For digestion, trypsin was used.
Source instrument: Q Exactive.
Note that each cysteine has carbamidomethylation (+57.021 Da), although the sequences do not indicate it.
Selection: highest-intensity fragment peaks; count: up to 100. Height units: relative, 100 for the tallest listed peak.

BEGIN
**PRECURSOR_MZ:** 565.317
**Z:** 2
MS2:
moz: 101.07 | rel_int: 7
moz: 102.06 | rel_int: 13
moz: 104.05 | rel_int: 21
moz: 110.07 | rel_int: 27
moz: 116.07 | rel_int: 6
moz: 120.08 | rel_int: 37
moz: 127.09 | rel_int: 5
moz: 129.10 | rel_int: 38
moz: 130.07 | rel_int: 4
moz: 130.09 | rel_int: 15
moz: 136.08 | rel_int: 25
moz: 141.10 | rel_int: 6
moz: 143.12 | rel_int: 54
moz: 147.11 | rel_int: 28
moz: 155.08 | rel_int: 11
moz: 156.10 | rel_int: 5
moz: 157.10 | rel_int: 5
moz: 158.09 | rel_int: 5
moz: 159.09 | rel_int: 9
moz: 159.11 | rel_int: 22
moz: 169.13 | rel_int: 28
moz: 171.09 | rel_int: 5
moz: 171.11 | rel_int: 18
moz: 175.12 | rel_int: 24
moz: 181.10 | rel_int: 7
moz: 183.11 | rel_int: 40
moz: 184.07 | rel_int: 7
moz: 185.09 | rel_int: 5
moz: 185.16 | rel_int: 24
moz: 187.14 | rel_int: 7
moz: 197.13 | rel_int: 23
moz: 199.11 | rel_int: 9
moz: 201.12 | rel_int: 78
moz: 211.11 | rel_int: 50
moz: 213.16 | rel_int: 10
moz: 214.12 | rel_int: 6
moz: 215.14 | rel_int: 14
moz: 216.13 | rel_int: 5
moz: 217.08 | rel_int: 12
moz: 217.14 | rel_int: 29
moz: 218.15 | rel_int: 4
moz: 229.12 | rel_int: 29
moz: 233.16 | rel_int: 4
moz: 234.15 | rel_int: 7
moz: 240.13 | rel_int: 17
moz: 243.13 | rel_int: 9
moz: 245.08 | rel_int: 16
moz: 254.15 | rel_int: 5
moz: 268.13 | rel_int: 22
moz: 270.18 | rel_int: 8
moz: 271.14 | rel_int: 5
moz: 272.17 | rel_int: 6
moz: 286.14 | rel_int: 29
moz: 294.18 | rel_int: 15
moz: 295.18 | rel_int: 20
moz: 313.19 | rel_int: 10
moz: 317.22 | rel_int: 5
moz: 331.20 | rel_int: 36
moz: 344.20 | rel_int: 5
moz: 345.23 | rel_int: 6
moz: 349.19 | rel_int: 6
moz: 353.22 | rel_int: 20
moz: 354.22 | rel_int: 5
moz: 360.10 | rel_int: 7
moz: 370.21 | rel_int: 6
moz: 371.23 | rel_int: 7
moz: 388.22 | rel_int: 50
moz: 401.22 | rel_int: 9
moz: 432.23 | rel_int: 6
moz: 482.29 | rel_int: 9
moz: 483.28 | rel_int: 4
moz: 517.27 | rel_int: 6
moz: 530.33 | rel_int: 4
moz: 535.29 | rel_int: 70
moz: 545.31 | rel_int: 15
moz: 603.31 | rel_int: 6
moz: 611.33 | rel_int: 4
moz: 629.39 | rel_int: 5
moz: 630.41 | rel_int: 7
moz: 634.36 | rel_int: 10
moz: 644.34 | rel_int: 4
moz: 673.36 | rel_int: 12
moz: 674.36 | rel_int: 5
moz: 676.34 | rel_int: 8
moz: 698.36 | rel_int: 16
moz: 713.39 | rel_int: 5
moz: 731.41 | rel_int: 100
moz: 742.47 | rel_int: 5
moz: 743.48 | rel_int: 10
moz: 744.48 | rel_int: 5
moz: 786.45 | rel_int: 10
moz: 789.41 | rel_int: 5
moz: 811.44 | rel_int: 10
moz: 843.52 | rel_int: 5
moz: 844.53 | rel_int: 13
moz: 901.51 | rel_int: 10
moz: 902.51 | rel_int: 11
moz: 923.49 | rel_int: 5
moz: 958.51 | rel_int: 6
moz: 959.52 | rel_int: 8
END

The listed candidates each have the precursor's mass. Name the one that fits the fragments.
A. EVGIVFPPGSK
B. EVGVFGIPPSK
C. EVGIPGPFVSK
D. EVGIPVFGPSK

Choose D, EVGIPVFGPSK. Ion matches (b and y): 7 for A, 6 for B, 7 for C and 10 for D.

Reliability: secure
Assigned peaks: 147.11 [y1] | 234.15 [y2] | 331.20 [y3] | 388.22 [y4] | 535.29 [y5] | 634.36 [y6] | 731.41 [y7] | 901.51 [y9] | 229.12 [b2] | 286.14 [b3] | 129.10 [y1-H2O] | 130.09 [y1-NH3] | 216.13 [y2-H2O] | 313.19 [y3-H2O] | 370.21 [y4-H2O] | 517.27 [y5-H2O] | 713.39 [y7-H2O] | 211.11 [b2-H2O] | 268.13 [b3-H2O] | 102.06 [a1] | 201.12 [a2] | 127.09 [internal GP-CO] | 143.12 [internal GI-CO] | 155.08 [internal GP] | 157.10 [internal VG] | 169.13 [internal PV-CO] | 171.11 [internal GI] | 185.09 [internal PS] | 197.13 [internal PV] | 270.18 [internal VGI] | 344.20 [internal PVF] | 401.22 [internal PVFG] | 120.08 [imm. F]